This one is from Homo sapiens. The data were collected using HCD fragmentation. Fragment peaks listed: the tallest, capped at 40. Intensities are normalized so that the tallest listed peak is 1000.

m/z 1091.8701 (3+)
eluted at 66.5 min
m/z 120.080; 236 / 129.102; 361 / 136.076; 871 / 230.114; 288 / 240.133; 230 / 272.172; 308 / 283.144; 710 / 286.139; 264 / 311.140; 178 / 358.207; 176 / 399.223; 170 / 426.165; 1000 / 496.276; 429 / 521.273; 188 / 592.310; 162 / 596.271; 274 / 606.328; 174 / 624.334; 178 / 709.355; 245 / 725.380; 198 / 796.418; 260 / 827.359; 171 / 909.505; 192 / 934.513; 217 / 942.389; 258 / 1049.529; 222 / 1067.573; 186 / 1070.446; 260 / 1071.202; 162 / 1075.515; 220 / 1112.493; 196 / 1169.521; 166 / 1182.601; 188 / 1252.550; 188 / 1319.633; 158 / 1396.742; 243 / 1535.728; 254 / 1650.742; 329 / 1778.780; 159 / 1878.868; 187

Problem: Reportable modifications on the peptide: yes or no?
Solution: Negative.

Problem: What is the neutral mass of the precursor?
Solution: M = (m/z − 1.00728) × 3 = 3272.588 Da.

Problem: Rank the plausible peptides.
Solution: YFDLGLPNRDQTDDQVTIDSALATQKYSV (confident, 99%)

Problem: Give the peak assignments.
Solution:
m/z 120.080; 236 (imm F) / 129.102; 361 (?) / 136.076; 871 (imm Y) / 230.114; 288 (int. QT) / 240.133; 230 (?) / 272.172; 308 (?) / 283.144; 710 (a(2)) / 286.139; 264 (int. DLG) / 311.140; 178 (b(2)) / 358.207; 176 (int. TQK) / 399.223; 170 (int. DLGL) / 426.165; 1000 (b(3)) / 496.276; 429 (y(4)) / 521.273; 188 (int. TQKY) / 592.310; 162 (?) / 596.271; 274 (b(5)) / 606.328; 174 (y(5)-H2O) / 624.334; 178 (y(5)) / 709.355; 245 (b(6)) / 725.380; 198 (y(6)) / 796.418; 260 (y(7)) / 827.359; 171 (?) / 909.505; 192 (y(8)) / 934.513; 217 (?) / 942.389; 258 (?) / 1049.529; 222 (?) / 1067.573; 186 (y(10)) / 1070.446; 260 (?) / 1071.202; 162 (?) / 1075.515; 220 (?) / 1112.493; 196 (?) / 1169.521; 166 (?) / 1182.601; 188 (y(11)) / 1252.550; 188 (?) / 1319.633; 158 (b(11)) / 1396.742; 243 (y(13)) / 1535.728; 254 (b(13)) / 1650.742; 329 (b(14)) / 1778.780; 159 (b(15)) / 1878.868; 187 (?)

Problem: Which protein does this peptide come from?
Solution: Isocitrate dehydrogenase [NADP], mitochondrial (IDH2, P48735), residues 81 to 109.

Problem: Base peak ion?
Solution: m/z: 426.165 | Ion: b(3) | Description: the first 3 residues (YFD), charge 1+

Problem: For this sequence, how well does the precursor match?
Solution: Expected m/z 1091.8685; deviation +1.5 ppm.